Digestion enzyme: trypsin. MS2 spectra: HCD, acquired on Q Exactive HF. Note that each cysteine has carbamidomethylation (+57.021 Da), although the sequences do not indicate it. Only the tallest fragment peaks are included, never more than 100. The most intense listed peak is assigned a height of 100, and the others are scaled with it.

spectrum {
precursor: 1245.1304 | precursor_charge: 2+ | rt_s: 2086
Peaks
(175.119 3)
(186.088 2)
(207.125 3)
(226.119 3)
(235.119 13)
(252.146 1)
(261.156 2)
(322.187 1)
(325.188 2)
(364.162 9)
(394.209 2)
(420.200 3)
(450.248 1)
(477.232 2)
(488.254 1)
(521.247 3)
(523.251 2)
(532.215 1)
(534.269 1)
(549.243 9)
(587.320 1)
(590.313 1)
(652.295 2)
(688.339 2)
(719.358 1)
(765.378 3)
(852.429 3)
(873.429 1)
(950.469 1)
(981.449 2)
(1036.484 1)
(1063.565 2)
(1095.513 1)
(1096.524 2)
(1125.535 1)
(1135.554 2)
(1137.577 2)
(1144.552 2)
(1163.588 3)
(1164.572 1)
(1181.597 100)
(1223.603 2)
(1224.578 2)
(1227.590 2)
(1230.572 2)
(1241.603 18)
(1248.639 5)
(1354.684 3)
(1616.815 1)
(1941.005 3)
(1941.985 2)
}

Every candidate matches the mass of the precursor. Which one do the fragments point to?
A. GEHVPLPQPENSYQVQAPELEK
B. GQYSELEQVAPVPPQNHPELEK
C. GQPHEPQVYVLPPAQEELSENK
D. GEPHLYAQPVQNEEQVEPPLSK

The peptide is GQPHEPQVYVLPPAQEELSENK (C).

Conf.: 0.99
Marked peaks:
m/z 186.09: b2
m/z 261.16: y2
m/z 325.19: internal-PQV
m/z 364.16: internal-PHE
m/z 394.21: internal-PPAQ
m/z 420.20: b4
m/z 477.23: y4
m/z 488.25: internal-PQVY
m/z 521.25: a5
m/z 523.25: internal-PPAQE
m/z 532.22: b5-NH3
m/z 549.24: b5
m/z 587.32: internal-PQVYV
m/z 590.31: y5
m/z 652.30: internal-PPAQEE
m/z 688.34: internal-PHEPQV
m/z 719.36: y6
m/z 873.43: b8
m/z 950.47: b17(2+)
m/z 1036.48: b9
m/z 1135.55: b10
m/z 1144.55: y10
m/z 1223.60: y11-H2O
m/z 1224.58: y11-NH3
m/z 1241.60: y11
m/z 1248.64: b11
m/z 1354.68: y12
m/z 1616.82: y14
m/z 1941.01: y17